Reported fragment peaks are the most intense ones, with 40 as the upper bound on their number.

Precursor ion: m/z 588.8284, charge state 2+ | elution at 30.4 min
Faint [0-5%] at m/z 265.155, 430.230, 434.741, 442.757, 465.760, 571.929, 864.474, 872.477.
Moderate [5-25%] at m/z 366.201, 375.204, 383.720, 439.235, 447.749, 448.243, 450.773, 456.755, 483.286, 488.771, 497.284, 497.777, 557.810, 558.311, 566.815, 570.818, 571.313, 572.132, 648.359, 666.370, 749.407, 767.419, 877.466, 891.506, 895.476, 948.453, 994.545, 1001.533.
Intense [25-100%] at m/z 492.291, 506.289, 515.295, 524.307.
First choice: ERRLQTQVF
Confidence: secure, 98%
Elemental formula: C51H85N17O15 | Precursor mass error: +1.0 ppm | Explained intensity: 51% | Cleavages seen: 4 of 8 | Observed mass: 1175.642 Da | Residues the ladder does not order: R3-Q7
Peak annotations: [(265.155, "y2"), (375.204, "y3-18"), (383.720, "b6-18(2+)"), (447.749, "b7-18(2+)"), (448.243, "b7-17(2+)"), (456.755, "b7(2+)"), (497.284, "b8-18(2+)"), (497.777, "b8-17(2+)"), (506.289, "b8(2+)"), (524.307, "y8(2+)"), (666.370, "b5-17"), (767.419, "b6-17"), (891.506, "y7"), (895.476, "b7-17"), (994.545, "b8-17")]

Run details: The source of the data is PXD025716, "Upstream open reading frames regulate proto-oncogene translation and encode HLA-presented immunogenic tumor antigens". This one is from Homo sapiens. Sample conditions: material: CD34-enriched hematopoietic progenitor cells from mobilized blood; clinical group: benign (no hematological malignancy); extract: HLA class I peptides (W6/32 immunoaffinity); method: nano-LC-MS/MS, Orbitrap Fusion Lumos, CID, positive. Peptides analyzed as is, no protease digest. Fragmentation was carried out by CID.